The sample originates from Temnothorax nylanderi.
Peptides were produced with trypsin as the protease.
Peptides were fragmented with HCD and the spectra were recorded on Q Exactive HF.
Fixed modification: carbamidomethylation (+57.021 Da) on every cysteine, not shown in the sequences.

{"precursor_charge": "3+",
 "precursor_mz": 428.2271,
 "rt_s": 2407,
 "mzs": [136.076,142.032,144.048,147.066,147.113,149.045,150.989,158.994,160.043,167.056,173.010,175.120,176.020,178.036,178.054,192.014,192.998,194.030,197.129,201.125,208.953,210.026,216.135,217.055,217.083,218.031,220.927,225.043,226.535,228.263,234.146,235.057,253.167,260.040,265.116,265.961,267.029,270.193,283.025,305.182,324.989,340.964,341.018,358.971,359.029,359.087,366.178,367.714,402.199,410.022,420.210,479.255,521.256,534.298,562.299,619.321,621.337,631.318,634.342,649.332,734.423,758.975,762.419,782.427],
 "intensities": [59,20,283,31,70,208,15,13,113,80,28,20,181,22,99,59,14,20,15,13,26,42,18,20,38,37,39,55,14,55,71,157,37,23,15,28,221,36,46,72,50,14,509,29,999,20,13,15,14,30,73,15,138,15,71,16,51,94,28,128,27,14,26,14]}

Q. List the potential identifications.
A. IRYESLTDASK
Assignment confidence: high

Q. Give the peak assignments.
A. immonium Y (136.076) | y1+ (147.113) | y2-H2O+ (216.135) | y2+ (234.146) | b2-NH3+ (253.167) | b2+ (270.193) | y3+ (305.182) | y4-H2O+ (402.199) | y4+ (420.210) | y5+ (521.256) | b4+ (562.299) | a5+ (621.337) | b5-H2O+ (631.318) | y6+ (634.342) | b5+ (649.332) | a6+ (734.423) | b6+ (762.419)

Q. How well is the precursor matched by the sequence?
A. Referenced to the computed m/z of 428.2261, the error is +2.3 ppm.

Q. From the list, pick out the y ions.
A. y1, y2, y3, y4, y5 and y6.